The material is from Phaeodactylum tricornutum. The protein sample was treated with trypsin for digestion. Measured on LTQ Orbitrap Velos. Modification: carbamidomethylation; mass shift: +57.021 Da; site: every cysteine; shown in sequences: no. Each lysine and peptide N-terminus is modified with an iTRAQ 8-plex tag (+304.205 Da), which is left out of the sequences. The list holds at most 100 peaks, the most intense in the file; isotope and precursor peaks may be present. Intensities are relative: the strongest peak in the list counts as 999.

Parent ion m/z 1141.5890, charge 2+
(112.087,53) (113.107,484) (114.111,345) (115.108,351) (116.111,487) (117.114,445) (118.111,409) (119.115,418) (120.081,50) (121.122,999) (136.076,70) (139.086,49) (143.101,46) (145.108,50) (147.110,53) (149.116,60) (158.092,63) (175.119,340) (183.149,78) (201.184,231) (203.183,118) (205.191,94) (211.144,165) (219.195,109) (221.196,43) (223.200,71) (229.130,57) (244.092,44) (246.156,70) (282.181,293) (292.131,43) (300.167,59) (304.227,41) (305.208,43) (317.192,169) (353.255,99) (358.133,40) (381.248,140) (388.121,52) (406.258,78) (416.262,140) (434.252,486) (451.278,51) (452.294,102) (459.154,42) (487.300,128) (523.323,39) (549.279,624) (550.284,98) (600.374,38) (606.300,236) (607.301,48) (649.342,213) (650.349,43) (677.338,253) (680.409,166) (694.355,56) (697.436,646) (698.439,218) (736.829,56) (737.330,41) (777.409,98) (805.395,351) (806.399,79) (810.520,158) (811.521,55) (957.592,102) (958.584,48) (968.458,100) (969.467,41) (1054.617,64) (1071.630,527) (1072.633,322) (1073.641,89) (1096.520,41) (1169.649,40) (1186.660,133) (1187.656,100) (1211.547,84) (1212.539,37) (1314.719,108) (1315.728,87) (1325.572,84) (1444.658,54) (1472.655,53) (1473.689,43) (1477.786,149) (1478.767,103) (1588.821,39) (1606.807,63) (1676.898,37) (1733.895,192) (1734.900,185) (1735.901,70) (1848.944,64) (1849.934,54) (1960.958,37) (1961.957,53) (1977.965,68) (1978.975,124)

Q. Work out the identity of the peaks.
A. 112.087 = imm R-NH3; 113.107 = reporter; 114.111 = reporter; 115.108 = reporter; 116.111 = reporter; 117.114 = reporter; 118.111 = reporter; 119.115 = reporter; 121.122 = reporter; 136.076 = imm Y; 158.092 = y1-NH3; 175.119 = y1; 183.149 = internal LP-CO; 211.144 = internal LP; 229.130 = y2-NH3; 244.092 = internal QD; 246.156 = y2; 282.181 = internal PLA; 292.131 = internal QY; 300.167 = y3-NH3; 317.192 = y3; 358.133 = internal QDN; 381.248 = internal PLAV; 406.258 = a1; 416.262 = y4; 434.252 = b1; 487.300 = y5; 523.323 = internal PLAVAA; 549.279 = b2; 550.284 = b2 M+1; 600.374 = y6; 606.300 = b3; 607.301 = b3 M+1; 649.342 = y12-NH3^2; 677.338 = b4; 680.409 = y7-NH3; 697.436 = y7; 698.439 = y7 M+1; 777.409 = a5; 805.395 = b5; 806.399 = b5 M+1; 810.520 = y8; 811.521 = y8 M+1; 957.592 = y9; 968.458 = b6; 969.467 = b6 M+1; 1054.617 = y10-NH3; 1071.630 = y10; 1072.633 = y10 M+1; 1073.641 = y10 M+2; 1096.520 = b7; 1169.649 = y11-NH3; 1186.660 = y11; 1187.656 = y11 M+1; 1211.547 = b8; 1314.719 = y12; 1315.728 = y12 M+1; 1325.572 = b9; 1444.658 = a10; 1472.655 = b10; 1477.786 = y13; 1588.821 = y14-NH3; 1676.898 = y15; 1733.895 = y16; 1734.900 = y16 M+1; 1735.901 = y16 M+2; 1848.944 = y17; 1849.934 = y17 M+1

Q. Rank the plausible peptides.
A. EDGAQYQDNFLPLAVAAR
P(correct): 99%

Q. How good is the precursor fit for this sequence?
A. By calculation the m/z is 1141.5896, which means an error of -0.5 ppm.

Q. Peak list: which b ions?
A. b1, b2, b3, b4, b5, b6, b7, b8, b9 and b10.

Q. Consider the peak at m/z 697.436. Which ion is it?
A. m/z 697.436 is due to y7, that is, the last 7 residues (PLAVAAR), charge 1+.